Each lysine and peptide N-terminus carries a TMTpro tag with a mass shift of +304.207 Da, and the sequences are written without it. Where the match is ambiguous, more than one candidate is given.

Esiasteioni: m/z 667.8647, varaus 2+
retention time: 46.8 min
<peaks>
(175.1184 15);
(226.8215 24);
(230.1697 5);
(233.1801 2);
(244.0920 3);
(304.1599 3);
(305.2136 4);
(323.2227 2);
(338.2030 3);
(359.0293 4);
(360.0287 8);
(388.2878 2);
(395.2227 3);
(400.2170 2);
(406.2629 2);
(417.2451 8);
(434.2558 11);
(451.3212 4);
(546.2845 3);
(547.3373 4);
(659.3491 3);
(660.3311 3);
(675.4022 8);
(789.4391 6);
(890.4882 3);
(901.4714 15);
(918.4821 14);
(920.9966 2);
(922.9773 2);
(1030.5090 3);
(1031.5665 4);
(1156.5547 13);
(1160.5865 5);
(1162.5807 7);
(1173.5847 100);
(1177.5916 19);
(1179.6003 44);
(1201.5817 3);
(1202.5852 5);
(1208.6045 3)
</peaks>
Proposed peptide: ELQNEIER - 99%
Elemental formula: C50[13C]7H96N14[15N]2O20 | Precursor mass error: -1.0 ppm | Intensity explained: 29% | Protein: Nitrogen fixation specific regulatory protein NifA (nifA, Q6MRD2) | Location: 437-444 | Organism: Bdellovibrio bacteriovorus | Stretches of unproven order: none
Peak annotations:
175.1184 → y1+
304.1599 → y2+
305.2136 → cleaved tag
400.2170 → y3-NH3+
406.2629 → a1+
417.2451 → y3+
434.2558 → b1+
546.2845 → y4+
547.3373 → b2+
659.3491 → precursor-NH3++
660.3311 → y5+
675.4022 → b3+
789.4391 → b4+
890.4882 → a5+
901.4714 → y7+
918.4821 → b5+
1031.5665 → b6+

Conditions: Taxon: Bdellovibrio bacteriovorus HD100. Experimental condition: strain: HD100 and K-12 MG1655; material: cell pellet; genotype: wild type; medium: Ca/HEPES buffer. Protease used: trypsin. Instrument | Orbitrap Fusion Lumos.